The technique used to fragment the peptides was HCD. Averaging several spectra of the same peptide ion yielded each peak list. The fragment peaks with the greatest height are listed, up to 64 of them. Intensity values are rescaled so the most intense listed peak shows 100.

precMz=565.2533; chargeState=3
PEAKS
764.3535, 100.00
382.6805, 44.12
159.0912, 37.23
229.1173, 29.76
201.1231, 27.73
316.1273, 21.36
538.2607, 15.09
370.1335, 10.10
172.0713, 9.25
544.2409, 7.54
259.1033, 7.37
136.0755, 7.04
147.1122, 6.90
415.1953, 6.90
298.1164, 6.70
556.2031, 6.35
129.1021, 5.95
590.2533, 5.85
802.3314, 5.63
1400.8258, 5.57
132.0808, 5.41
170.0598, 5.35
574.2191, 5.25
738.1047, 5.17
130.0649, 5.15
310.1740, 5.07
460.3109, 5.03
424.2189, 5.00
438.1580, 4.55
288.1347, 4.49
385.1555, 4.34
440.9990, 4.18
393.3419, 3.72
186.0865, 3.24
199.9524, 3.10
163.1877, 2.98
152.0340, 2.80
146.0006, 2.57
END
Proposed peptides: {"VEWESNGQPENNYK": "firm"}
PTMs: none
Matched intensity: 80%
Cleavages seen: 9 of 13
Matched peaks:
147.1122	y1
310.1740	y2
424.2189	y3
538.2607	y4
764.3535	y6
382.6805	y6²⁺
229.1173	b2
415.1953	b3
544.2409	b4
802.3314	b7
129.1021	y1-H2O
201.1231	a2
172.0713	int(NG)
186.0865	int(GQ)
259.1033	int(SNG)
288.1347	int(EW-CO)
298.1164	int(EW-H2O)
316.1273	int(EW)
136.0755	imm Y
159.0912	imm W